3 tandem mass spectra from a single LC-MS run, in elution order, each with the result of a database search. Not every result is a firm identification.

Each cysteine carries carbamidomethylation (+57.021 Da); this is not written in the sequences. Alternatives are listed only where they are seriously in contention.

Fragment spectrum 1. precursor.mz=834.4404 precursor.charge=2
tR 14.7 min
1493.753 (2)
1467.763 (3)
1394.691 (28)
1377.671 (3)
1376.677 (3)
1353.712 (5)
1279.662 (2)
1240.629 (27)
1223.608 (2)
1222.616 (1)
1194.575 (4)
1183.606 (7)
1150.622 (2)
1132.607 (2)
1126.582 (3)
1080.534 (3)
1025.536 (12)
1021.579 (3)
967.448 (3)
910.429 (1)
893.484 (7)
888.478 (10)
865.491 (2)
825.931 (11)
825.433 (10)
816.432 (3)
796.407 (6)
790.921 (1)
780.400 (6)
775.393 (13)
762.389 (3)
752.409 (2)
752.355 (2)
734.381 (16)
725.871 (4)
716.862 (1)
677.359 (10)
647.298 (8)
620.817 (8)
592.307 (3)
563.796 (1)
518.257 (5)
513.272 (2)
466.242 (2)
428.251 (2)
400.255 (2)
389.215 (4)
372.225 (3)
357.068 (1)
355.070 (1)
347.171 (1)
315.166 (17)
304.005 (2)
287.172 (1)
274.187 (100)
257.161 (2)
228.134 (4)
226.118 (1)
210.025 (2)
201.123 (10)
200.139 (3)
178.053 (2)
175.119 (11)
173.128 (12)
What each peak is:
175.119  y1 +R
274.187  y2 +V
389.215  y3 +D
518.257  y4 +E
647.298  y5 +E
775.393  y6 +K
888.478  y7 +L
1025.536  y8 +H
513.272  y8++
1126.582  y9 +T
563.796  y9++
1183.606  y10 +G
592.307  y10++
1240.629  y11 +G
620.817  y11++
1353.712  y12 +L
677.359  y12++
1467.763  y13 +N
734.381  y13++
790.921  y14++ +L
201.123  b2 +SL
315.166  b3 +N
428.251  b4 +L
780.400  b8
893.484  b9 +L
1021.579  b10 +K
1150.622  b11 +E
1279.662  b12 +E
1394.691  b13 +D
1493.753  b14 +V
257.161  y2-NH3
1222.616  y11-H2O
1223.608  y11-NH3
725.871  y13-NH3++
762.389  b8-H2O
1132.607  b11-H2O
1376.677  b13-H2O
1377.671  b13-NH3
173.128  a2
287.172  a3
400.255  a4
752.409  a8
865.491  a9
825.433  parent-H2O++
825.931  parent-NH3++
200.139  int. LN-CO
228.134  int. LN
Suggested sequence: SLNLGGTHLKEEDVR - 0.99
PTMs: none | Precursor error: +1.4 ppm | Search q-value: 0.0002 | Residues whose order the peaks leave open: none

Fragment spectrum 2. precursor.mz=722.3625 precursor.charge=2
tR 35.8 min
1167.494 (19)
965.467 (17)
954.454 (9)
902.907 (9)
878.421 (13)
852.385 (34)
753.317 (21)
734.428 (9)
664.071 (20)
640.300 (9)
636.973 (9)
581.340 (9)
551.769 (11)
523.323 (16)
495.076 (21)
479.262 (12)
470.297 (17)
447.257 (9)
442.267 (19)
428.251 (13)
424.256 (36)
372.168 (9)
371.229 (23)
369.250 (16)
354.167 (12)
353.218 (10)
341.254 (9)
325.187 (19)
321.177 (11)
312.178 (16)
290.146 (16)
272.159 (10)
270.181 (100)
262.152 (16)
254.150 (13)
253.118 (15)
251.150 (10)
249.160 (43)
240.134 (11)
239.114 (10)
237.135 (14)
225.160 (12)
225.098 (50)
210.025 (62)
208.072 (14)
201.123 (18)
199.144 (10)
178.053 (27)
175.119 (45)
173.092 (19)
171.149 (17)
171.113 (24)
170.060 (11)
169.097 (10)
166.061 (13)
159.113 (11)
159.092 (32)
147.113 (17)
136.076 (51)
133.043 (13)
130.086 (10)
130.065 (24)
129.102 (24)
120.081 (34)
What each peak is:
175.119  y1 +R
290.146  y2 +D
753.317  y7
852.385  y8 +V
965.467  y9 +L
551.769  y10++ +H
479.262  b4
120.081  immonium F
Suggested sequence: LEVHLVGGFSDDR - 0.90
PTMs: none | Precursor error: -3.4 ppm | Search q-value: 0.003 | Residues whose order the peaks leave open: L1-V3, G7-D11

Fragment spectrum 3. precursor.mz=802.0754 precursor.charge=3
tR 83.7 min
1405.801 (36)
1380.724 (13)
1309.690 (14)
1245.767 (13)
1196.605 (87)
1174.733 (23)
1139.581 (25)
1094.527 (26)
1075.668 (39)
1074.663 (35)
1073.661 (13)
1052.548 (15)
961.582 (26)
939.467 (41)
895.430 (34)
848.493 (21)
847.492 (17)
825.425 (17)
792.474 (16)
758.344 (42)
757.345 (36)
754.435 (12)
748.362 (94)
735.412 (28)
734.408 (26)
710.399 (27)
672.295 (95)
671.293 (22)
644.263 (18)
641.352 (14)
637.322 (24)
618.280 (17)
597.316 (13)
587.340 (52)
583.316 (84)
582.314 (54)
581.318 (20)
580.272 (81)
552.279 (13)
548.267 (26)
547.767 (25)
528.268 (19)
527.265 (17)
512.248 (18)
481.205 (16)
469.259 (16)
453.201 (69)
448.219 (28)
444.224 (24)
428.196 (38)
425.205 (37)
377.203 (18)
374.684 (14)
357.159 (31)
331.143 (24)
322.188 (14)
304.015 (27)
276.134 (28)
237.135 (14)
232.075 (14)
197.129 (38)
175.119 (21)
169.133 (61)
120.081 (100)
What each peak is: none
Suggested sequence: none found

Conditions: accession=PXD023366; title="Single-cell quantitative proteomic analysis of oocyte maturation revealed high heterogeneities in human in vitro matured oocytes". The biological material was derived from Homo sapiens. Experimental condition: material: oocyte (single cell); time: metaphase II; treatment: in vitro maturation. Digestion: trypsin. Precursors were fragmented using HCD; instrument: Q Exactive HF.